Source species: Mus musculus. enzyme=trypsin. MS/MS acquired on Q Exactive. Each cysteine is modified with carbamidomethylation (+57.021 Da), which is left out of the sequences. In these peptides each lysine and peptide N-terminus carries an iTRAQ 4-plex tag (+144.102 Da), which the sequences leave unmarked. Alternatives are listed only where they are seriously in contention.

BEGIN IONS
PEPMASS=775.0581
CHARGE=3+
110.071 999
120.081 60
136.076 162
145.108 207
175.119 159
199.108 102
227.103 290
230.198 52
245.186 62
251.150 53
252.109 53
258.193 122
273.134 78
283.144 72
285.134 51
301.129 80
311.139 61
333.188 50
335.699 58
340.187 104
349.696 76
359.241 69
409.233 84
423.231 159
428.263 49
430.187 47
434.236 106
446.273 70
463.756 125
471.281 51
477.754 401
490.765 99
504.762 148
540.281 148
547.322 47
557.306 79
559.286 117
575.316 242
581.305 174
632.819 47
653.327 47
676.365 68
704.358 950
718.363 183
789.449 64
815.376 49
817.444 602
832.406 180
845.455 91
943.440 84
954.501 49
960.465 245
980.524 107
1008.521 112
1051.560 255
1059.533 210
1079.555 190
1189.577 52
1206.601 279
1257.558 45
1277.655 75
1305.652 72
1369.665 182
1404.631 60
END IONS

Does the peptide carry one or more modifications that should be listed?
No modifications to list.

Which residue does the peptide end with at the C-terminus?
Arginine (R).

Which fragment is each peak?
175.12 y1 +R
333.19 y3 +SA
434.24 y4 +T
581.31 y5 +F
718.36 y6 +H
832.41 y7 +N
960.47 y8 +Q
1059.53 y9 +V
1206.60 y10 +F
1369.67 y11 +Y
258.19 b1 +I
359.24 b2 +T
446.27 b3 +S
575.32 b4 +E
704.36 b5 +E
817.44 b6 +L
954.50 b7 +H
477.75 b7 2+
559.29 b8 2+ +Y
632.82 b9 2+ +F
815.38 y7-NH3
943.44 y8-NH3
1189.58 y10-NH3
428.26 b3-H2O
557.31 b4-H2O
230.20 a1
547.32 a4
676.37 a5
789.45 a6
251.15 int. LH
252.11 int. NH
273.13 int. HY-CO
283.14 int. YF-CO
285.13 int. HF
301.13 int. HY
311.14 int. YF
110.07 immonium H
120.08 immonium F
136.08 immonium Y
145.11 intact tag

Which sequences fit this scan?
ITSEELHYFVQNHFTSAR 99%

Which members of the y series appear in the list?
y1, y3, y4, y5, y6, y7, y8, y9, y10 and y11.

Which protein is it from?
Cytochrome b-c1 complex subunit 2, mitochondrial (Uqcrc2, Q9DB77), residues 200 to 217.

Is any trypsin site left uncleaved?
The peptide contains none.

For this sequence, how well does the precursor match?
With a calculated m/z of 775.0578, the error comes to +0.4 ppm.